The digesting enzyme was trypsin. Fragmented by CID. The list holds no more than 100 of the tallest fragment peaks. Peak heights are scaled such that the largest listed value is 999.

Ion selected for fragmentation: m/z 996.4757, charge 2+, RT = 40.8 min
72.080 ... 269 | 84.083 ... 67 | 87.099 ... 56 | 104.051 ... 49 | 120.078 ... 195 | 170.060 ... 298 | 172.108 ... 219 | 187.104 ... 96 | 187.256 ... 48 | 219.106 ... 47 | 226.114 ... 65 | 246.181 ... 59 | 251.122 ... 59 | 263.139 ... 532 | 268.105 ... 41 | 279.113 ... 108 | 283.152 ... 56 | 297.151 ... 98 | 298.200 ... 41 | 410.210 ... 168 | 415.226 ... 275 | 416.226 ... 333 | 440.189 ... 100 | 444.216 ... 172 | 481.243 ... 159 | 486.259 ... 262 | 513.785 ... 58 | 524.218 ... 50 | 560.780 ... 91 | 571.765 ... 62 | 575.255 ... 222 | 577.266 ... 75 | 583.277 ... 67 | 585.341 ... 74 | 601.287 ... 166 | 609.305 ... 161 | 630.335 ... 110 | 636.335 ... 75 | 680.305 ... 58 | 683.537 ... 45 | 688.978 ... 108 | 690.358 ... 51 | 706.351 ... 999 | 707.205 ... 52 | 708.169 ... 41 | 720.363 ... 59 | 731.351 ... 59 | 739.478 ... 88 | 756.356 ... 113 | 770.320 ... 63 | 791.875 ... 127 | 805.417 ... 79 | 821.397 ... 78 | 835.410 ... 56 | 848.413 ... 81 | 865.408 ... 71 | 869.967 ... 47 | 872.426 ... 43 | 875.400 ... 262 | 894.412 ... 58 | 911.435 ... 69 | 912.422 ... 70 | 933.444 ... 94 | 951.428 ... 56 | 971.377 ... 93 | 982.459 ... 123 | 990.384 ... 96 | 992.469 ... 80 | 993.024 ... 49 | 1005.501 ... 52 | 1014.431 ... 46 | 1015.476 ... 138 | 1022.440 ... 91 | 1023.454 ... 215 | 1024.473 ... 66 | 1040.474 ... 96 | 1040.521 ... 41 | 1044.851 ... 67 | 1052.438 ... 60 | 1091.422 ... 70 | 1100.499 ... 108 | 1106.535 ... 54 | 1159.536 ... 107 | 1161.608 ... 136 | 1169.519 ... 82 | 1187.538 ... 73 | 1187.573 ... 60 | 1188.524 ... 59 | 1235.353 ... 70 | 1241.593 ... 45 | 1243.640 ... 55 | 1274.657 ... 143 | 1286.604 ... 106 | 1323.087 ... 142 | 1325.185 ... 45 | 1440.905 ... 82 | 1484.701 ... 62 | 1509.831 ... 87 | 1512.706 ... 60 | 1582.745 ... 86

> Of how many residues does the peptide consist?
A total of 17 residues.

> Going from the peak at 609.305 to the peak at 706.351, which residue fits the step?
The two peaks differ by 97.046; this matches proline (P), residue mass 97.053.

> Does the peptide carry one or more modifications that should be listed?
No, there is none to report.

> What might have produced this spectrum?
SVVEWFYEFVPGAAFML, high

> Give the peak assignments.
| m/z | ion |
|---|---|
| 706.351 | y_7 |
| 263.139 | y_2 |
| 415.226 | b_4 |
| 72.080 | imm. V |
| 120.078 | imm. F |
| 410.210 | y_3 |
| 601.287 | b_5 |
| 609.305 | y_6 |
| 481.243 | y_4 |
| 1159.536 | a_9 |
| 1286.604 | b_10 |
| 1040.474 | b_8 |
| 187.104 | b_2 |
| 1022.440 | b_8-H2O |
| 1582.745 | b_14 |
| 1169.519 | b_9-H2O |
| 805.417 | y_8 |
| 1187.538 | b_9 |
| 911.435 | b_7 |
| 583.277 | b_5-H2O |
| 104.051 | imm. M |

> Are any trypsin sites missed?
No site was missed.

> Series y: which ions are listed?
y2, y3, y4, y6, y7 and y8.

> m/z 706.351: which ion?
At m/z 706.351 the ion is y_7, which denotes the last 7 residues (PGAAFML), charge 1+.

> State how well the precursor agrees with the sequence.
The theoretical m/z is 996.4842, which gives an error of -8.6 ppm.